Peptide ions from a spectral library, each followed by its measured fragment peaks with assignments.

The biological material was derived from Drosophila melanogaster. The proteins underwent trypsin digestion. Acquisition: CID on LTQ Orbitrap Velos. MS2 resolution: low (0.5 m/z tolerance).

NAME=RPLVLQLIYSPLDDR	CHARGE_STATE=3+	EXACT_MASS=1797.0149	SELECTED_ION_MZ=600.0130
# Peak m/z	Relative intensity	label
308.4	16	y5^2
351.9	10	y6^2
354.4	13	b6^2
373.3	9
389.4	7
405.3	7	y3
411.0	93	b7^2
424.4	9
433.4	12	y7^2
452.2	46
453.3	16
454.0	9
466.4	14	b4
467.5	67	b8^2
472.4	7
480.6	7
484.2	11
487.2	14
490.3	7
518.3	8	y4
523.4	6
527.4	11
528.3	7
534.3	7
535.6	8
536.3	6
537.4	7	y9-18^2
539.4	7
546.4	9	y9^2
549.0	87	b9^2
549.9	6
554.3	10
555.3	14
556.4	12
563.6	8
564.2	16
565.3	13
566.2	11
569.7	16
570.3	9
572.5	8
573.4	6
582.8	8
615.3	58	y5
616.4	11	y5 M+1
639.8	8
674.6	7
702.4	68	y6
703.4	23	y6 M+1
707.4	39	b6
708.5	6	b6 M+1
755.6	7
790.6	40
791.4	10
820.6	52	b7
821.6	24
847.4	18	y7-18
865.4	100	y7
866.4	40	y7 M+1
922.5	8
933.6	27	b8
934.6	9	b8 M+1
978.5	10	y8
979.5	8	y8 M+1
Confidence: 0.99

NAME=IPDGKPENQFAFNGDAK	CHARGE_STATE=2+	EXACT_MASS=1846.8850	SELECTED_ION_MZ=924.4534
# Peak m/z	Relative intensity	label
380.2	7
390.4	4	y4
398.3	11
423.4	4
429.3	5
504.3	6	y5
511.3	24	b5
512.3	4	b5 M+1
564.4	4
592.3	5
615.3	10
616.4	5
624.5	5
651.3	10	y6
652.4	5	y6 M+1
669.5	12	y12^2
722.4	13	y7
733.8	4
737.6	6
738.4	85
739.5	20
753.2	6
759.5	7
762.1	49	y14^2
763.0	6
778.4	13
807.5	7
811.0	8
815.8	9	b15^2
816.5	6
819.6	22	y15^2
820.4	4
828.7	7
834.1	7
851.6	9	b16^2 or b8
852.6	4
858.8	7
859.7	12
860.6	7
868.1	46	y16^2
869.3	19
870.4	4
980.4	5	y9-17
997.4	4	y9
1111.5	12	y10
1112.6	4	y10 M+1
1120.5	6
1126.4	9	b10
1127.6	5	b10 M+1
1197.5	7	b11
1198.5	7	b11 M+1
1305.5	4
1319.6	5	y12-18
1320.6	12	y12-17
1321.5	7	y12-17 M+1
1337.6	100	y12
1338.6	80	y12 M+1
1339.5	16
1344.7	8	b12
1522.7	4	y14
1630.7	12	b15
1631.7	11	b15 M+1
1632.8	4
1638.8	6
Confidence: 0.99

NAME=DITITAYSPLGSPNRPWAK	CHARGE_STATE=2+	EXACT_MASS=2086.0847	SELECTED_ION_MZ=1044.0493
# Peak m/z	Relative intensity	label
312.2	3	b3-18
466.3	6
501.3	5	y4
579.3	5
597.3	5	b6-18
612.1	5	y11^2
647.4	3
655.6	6
737.2	6
740.5	5
760.5	5	b7-18
772.7	8	y14^2
778.3	4	b7
823.2	16	y15^2
829.5	3
847.5	6	b8-18
865.5	4	b8
868.5	29	y7
869.6	13	y7 M+1
870.7	4
879.7	9	y16^2
880.5	3
920.9	4
930.2	17	y17^2
931.0	5
955.5	11	y8
956.6	6	y8 M+1
977.6	3	y18-18^2
986.7	20	y18^2
987.5	4
1012.6	24	y9
1013.6	15	y9 M+1
1076.5	4
1094.6	7
1095.6	4
1125.5	5	y10
1163.6	5
1181.5	5
1204.7	5	y11-18
1205.6	7	y11-17
1206.7	4	y11-17 M+1
1222.7	100	y11
1223.7	56	y11 M+1
1224.7	15
1291.7	7	y12-18
1292.6	5
1309.7	70	y12
1310.7	48	y12 M+1
1311.6	14
1326.7	3
1455.8	4	y13-17
1472.7	44	y13
1473.8	28	y13 M+1
1474.7	8
1543.8	17	y14
1544.8	14	y14 M+1
1545.9	6
1586.8	12	b15
1587.8	9	b15 M+1
1631.8	7
1632.9	3
1644.8	21	y15
1645.8	20	y15 M+1
1646.8	7
Confidence: 0.99

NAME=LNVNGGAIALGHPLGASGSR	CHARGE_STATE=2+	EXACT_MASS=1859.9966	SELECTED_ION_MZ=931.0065
# Peak m/z	Relative intensity	label
374.3	5
457.3	12
475.2	5
534.2	8	y6
538.0	5
556.3	7
570.1	9
574.4	8
588.3	6
609.3	6
623.3	5
642.3	7
669.5	8
687.3	8
711.0	6	y16^2
722.5	8	b8-17
726.5	5
744.5	100	y8
745.4	15	y8 M+1
768.0	10	y17^2
776.3	5
777.8	5
793.4	8	b9-17
808.4	5	y18-18^2
817.6	13	y18^2
830.6	5
849.5	6
870.9	5
873.0	5
877.8	6
879.9	12
881.5	33	y9
882.6	10	y9 M+1
886.0	6
887.5	8
888.5	6
889.6	7
890.4	5
891.6	5
894.2	5
895.2	10
898.0	6
898.9	5
901.2	9
938.5	23	y10
939.5	8	y10 M+1
980.7	5	b11
1051.5	44	y11
1052.6	13	y11 M+1
1089.6	12	a12
1100.5	11	b12-17
1117.5	44	b12
1118.5	16	b12 M+1
1122.5	68	y12
1123.6	21	y12 M+1
1217.6	7	y13-18
1235.6	21	y13
1236.7	9	y13 M+1
1327.8	8	b14
1328.7	6	b14 M+1
1363.7	10	y15
1420.7	8	y16
1534.8	10	y17
1535.7	6	y17 M+1
Confidence: 0.99

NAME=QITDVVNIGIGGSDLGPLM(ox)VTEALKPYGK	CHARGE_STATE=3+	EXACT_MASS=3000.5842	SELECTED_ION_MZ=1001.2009
# Peak m/z	Relative intensity	label
440.4	5
441.3	7	b4-17
449.3	5
464.3	13	y4
540.3	8	b5-17
592.4	5	y5
638.7	6
639.5	5
732.0	8	y13^2
752.5	5
760.7	13	y14^2
816.9	8	y15^2
817.6	6
865.4	12	b8-18 or y16-18^2
866.7	22	b18-18^2 or b8-17
867.6	12
917.9	6	y17^2
918.7	8
922.8	8
942.9	9
943.7	16
945.0	6
946.4	11	y18^2
947.2	11
952.3	7
957.5	7
966.3	13
968.5	12
971.8	5
1028.3	10
1029.1	8
1031.9	14	y20^2
1035.7	6	b10-18
1051.2	6	y21-18^2
1060.4	100	y21^2
1061.2	54
1108.0	5
1116.8	16	y22^2
1117.7	9
1142.8	6
1156.7	6
1164.9	9	y23-18^2
1166.0	11
1173.9	52	y23^2
1174.8	32
1191.4	12
1192.4	5
1214.7	6
1223.5	56	y24^2
1224.1	15
1224.7	12
1273.1	16	y25^2
1273.9	8
1301.4	6
1302.6	5
1320.8	7
1330.5	9	y26^2
1381.1	45	y27^2
1381.8	32
1399.8	5	b27^2
1464.8	5	b15-18
1536.8	7
1555.0	8
1656.8	6
Confidence: 0.99